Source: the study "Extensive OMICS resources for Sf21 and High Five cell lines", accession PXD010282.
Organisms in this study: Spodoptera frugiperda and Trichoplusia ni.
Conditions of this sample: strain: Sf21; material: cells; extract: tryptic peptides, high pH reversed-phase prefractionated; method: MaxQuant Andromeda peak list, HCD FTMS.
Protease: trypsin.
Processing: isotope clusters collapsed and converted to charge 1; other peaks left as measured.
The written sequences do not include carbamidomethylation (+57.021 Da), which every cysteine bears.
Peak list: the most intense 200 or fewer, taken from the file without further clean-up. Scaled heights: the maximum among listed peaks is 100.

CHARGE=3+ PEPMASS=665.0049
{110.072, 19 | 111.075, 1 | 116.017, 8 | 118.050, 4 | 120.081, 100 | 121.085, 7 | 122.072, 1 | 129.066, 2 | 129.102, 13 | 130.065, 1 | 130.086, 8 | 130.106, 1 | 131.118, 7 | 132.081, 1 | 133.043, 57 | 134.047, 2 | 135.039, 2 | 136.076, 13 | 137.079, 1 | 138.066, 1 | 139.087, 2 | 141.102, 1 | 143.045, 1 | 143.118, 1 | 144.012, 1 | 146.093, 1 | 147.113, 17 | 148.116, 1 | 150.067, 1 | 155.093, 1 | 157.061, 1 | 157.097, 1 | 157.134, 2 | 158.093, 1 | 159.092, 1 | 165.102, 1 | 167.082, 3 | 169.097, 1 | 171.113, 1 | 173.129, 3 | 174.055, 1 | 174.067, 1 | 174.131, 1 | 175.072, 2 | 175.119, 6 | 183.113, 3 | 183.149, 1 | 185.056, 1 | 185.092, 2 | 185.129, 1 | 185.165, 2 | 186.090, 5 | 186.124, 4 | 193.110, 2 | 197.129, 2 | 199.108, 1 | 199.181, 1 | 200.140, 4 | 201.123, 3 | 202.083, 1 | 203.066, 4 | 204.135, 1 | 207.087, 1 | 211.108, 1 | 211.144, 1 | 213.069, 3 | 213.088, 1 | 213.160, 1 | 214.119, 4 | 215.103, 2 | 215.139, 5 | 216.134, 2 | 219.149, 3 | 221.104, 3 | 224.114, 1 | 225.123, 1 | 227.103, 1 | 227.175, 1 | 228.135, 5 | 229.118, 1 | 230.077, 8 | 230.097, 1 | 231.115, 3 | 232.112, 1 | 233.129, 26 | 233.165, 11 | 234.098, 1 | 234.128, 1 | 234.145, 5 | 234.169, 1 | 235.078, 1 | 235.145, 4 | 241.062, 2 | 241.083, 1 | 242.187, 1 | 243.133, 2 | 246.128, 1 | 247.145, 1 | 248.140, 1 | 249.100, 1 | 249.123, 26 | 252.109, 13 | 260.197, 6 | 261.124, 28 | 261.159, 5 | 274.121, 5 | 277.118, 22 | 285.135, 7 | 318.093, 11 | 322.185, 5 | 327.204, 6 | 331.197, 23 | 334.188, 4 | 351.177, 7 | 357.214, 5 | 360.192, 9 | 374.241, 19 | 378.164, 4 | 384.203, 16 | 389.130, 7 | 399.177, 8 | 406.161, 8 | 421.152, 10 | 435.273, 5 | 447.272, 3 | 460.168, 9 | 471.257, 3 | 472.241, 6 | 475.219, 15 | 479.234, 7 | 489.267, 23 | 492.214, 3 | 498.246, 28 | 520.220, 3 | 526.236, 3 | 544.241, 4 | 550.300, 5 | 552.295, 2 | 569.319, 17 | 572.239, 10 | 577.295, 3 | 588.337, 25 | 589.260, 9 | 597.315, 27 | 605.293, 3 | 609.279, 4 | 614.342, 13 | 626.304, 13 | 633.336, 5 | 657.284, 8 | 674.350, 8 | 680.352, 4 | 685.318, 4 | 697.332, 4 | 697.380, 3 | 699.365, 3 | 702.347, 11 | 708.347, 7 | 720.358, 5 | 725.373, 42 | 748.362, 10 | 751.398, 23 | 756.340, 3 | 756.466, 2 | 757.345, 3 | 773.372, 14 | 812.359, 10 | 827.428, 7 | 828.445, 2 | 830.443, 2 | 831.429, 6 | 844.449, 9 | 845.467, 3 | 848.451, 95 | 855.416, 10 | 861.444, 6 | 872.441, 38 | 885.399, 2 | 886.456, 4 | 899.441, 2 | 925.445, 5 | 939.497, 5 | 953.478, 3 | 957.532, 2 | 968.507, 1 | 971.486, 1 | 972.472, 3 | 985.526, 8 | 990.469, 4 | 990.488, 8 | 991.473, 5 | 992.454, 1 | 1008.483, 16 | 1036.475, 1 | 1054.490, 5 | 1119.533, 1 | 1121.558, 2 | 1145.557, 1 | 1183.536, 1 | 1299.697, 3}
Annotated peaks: 120.08 is immonium F | 848.45 is y7 | 133.04 is immonium C(cam) | 725.37 is b6 | 872.44 is b7 | 498.25 is b4 | 261.12 is int(PY) | 597.32 is b5 | 233.13 is int(PY-CO) | 588.34 is y5 | 489.27 is y4 | 751.40 is y6 | 374.24 is y3 | 110.07 is immonium H | 147.11 is y1 | 569.32 is a5 | 384.20 is b3 | 1008.48 is y8 | 475.22 is int(PYVD) | 136.08 is immonium Y | 626.30 is y10-NH3++ | 129.10 is y1-H2O | 252.11 is int(HN) | 702.35 is int(PYVDNL) | 233.17 is int(FL-CO) | 421.15 is int(CPY) | 855.42 is b7-NH3 | 589.26 is int(PYVDN) | 360.19 is int(PYV) | 844.45 is a7 | 130.09 is y1-NH3 | 230.08 is int(DN) | 985.53 is b8 | 399.18 is int(FHN) | 708.35 is b6-NH3 | 479.23 is int(HNVQ) | 285.14 is int(FH) | 121.09 is immonium F 13C | 351.18 is int(HNV) | 260.20 is y2 | 831.43 is y7-NH3 | 472.24 is y4-NH3 | 357.21 is y3-NH3 | 261.16 is int(FL) | 274.12 is int(LC) | 228.14 is int(VQ) | 991.47 is y8-H2O 13C | 200.14 is int(VQ-CO) | 378.16 is int(YVD) | 214.12 is int(NV) | 990.47 is y8-H2O | 186.12 is int(NV-CO) | 219.15 is a2 | 471.26 is y4-H2O | 697.38 is a6 | 520.22 is int(CPYV) | 830.44 is y7-H2O | 134.05 is immonium C(cam) 13C | 215.10 is int(VD) | 957.53 is a8 | 1121.56 is y9 | 968.51 is b8-NH3 | 224.11 is int(HN-CO) | 246.13 is int(LC-CO) | 247.15 is b2 | 137.08 is immonium Y 13C | 148.12 is y1 13C | 242.19 is y2-H2O | 111.08 is immonium H 13C | 1145.56 is b9 | 202.08 is int(DN-CO) | 130.11 is y1-H2O 13C
Plausible peptides:
1. VFHNVQFLCPYVDNLK - almost certain
Elemental formula: C93H137N23O24S
Precursor mass error: +0.1 ppm
Share of listed intensity explained: 67%